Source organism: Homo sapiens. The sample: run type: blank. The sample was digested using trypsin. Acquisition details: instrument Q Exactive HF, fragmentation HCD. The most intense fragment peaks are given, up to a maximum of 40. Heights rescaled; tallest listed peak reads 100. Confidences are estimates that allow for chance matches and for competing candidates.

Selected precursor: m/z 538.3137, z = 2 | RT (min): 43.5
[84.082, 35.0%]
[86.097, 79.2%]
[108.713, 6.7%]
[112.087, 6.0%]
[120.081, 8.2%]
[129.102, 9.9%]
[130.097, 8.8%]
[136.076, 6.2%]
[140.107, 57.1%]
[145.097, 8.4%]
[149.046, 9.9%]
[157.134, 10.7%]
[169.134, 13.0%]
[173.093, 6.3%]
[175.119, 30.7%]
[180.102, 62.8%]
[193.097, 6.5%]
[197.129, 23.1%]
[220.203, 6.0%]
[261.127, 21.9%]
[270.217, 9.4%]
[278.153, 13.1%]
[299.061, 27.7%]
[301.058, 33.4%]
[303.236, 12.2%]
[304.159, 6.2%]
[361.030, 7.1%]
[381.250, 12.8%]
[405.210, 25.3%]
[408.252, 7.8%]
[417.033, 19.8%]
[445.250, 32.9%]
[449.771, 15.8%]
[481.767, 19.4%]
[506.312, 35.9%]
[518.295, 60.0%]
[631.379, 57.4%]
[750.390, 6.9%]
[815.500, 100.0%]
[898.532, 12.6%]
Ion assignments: y1 +R = 175.119, y2 +E = 304.159, y3 +T = 405.210, y4 +L = 518.295, y5 +I = 631.379, y6 +K[+56.0262] = 815.500, y6(2+) = 408.252, y7(2+) +M[+15.9949] = 481.767, b2 +LM[+15.9949] = 261.127, b3 +K[+56.0262] = 445.250, y7-CH4SO = 898.532, y7-CH4SO(2+) = 449.771, b2-CH4SO = 197.129, b3-CH4SO = 381.250, precursor-CH4SO(2+) = 506.312, immonium L/I = 86.097, immonium R-NH3 = 112.087
Sequence: LM[+15.9949]K[+56.0262]ILTER
How sure: 0.90
Mods: oxidation on M2 and propionylation on K3 | Calculated monoisotopic mass: 1074.6107 Da | Mass error: +2.0 ppm | Share of listed intensity explained: 59% | Bonds covered: 7 of 7 | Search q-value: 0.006 | Observed mass: 1074.613 Da